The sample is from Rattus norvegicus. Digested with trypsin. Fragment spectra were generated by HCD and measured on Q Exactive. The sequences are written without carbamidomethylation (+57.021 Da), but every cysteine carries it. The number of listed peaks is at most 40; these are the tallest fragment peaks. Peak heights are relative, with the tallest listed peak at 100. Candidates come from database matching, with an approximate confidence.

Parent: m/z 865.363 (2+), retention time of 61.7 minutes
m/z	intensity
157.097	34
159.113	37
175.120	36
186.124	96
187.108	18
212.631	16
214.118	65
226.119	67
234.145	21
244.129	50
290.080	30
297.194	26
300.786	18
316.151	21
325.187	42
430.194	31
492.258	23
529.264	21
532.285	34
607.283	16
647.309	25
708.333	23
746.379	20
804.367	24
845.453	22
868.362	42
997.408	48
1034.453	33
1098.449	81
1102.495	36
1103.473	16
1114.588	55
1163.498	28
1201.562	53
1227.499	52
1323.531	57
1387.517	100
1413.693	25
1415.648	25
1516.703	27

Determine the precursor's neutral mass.
Subtract 1.00728 from the m/z and multiply the result by 2: 1728.711 Da.

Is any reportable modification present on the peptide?
Yes, it carries oxidation on M12.

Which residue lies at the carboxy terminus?
R, arginine.

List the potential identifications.
GVSVCETECTDM[Oxidation]GLR (0.99)

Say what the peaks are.
175.12 y1 | 492.26 y4 | 607.28 y5 | 708.33 y6 | 868.36 y7 | 997.41 y8 | 1098.45 y9 | 1227.50 y10 | 1387.52 y11 | 157.10 b2 | 244.13 b3 | 804.37 y7-CH4SO | 1034.45 y9-CH4SO | 1163.50 y10-CH4SO | 1323.53 y11-CH4SO | 226.12 b3-H2O | 325.19 b4-H2O | 159.11 internal-VS-CO | 187.11 internal-VS | 290.08 internal-CE